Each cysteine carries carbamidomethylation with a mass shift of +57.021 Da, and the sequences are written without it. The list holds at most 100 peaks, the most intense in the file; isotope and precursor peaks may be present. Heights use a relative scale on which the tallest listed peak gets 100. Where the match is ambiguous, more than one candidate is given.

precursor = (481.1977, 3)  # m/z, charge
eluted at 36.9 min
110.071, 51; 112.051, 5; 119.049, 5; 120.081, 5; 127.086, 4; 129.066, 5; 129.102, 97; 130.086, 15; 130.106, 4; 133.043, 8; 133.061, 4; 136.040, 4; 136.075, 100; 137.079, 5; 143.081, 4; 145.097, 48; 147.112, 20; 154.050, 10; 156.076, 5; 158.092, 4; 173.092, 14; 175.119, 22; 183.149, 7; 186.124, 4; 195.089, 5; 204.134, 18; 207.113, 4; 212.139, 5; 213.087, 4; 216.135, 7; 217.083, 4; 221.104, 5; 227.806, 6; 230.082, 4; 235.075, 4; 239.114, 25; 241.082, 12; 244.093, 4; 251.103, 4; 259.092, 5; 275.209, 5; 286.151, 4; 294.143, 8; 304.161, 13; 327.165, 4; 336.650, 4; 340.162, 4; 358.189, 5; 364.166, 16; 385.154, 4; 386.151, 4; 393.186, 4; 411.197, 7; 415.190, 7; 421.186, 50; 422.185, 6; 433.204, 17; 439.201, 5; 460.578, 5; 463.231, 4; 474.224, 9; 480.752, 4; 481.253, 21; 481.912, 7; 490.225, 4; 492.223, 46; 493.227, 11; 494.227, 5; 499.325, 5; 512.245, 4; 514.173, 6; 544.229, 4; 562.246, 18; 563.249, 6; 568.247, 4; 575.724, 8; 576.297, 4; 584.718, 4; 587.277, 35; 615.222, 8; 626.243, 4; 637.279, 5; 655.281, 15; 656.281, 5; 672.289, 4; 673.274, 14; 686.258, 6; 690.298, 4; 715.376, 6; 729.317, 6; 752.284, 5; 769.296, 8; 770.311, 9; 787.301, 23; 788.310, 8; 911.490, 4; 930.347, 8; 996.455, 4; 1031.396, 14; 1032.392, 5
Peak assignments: 147.112 y1 +K | 204.134 y2 +G | 364.166 y3 +C | 421.186 y4 +G | 492.223 y5 +A | 655.281 y6 +Y | 770.311 y7 +D | 930.347 y8 +C | 1031.396 y9 +T | 173.092 b2 +TA | 411.197 b4 +TH | 512.245 b5 +T | 787.301 b7 +CD | 129.102 y1-H2O | 130.086 y1-NH3 | 186.124 y2-H2O | 575.724 y10-H2O 2+ | 626.243 y11-H2O 2+ | 393.186 b4-H2O | 769.296 b7-H2O | 385.154 b7-H2O 2+ | 145.097 a2 | 129.066 internal AG | 221.104 internal TH-H2O | 239.114 internal TH | 340.162 internal THT | 514.173 internal HTCD | 110.071 imm. H | 133.043 imm. C(cam) | 136.075 imm. Y | 130.106 y1-H2O isotope | 137.079 imm. Y isotope | 493.227 y5 isotope | 494.227 y5 2nd isotope | 656.281 y6 isotope | 788.310 b7 isotope | 1032.392 y9 isotope
ID: TATHTCDYAGCGK [near certain, 99%]
Molecular formula: C57H88N18O22S2 | Error: -3.4 ppm | Matched intensity: 61% | Bond coverage: 10 of 12 | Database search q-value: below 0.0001
Probable co-eluting peptide: M[Oxidation]KQEPVKPEEGR [z=3] - 175.119 y1 | 490.225 y4 | 587.277 y5 | 715.376 y6 | 911.490 y8

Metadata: Source species: Mus musculus. Peptides were produced with trypsin as the protease. Setup: Orbitrap Exploris 480, HCD.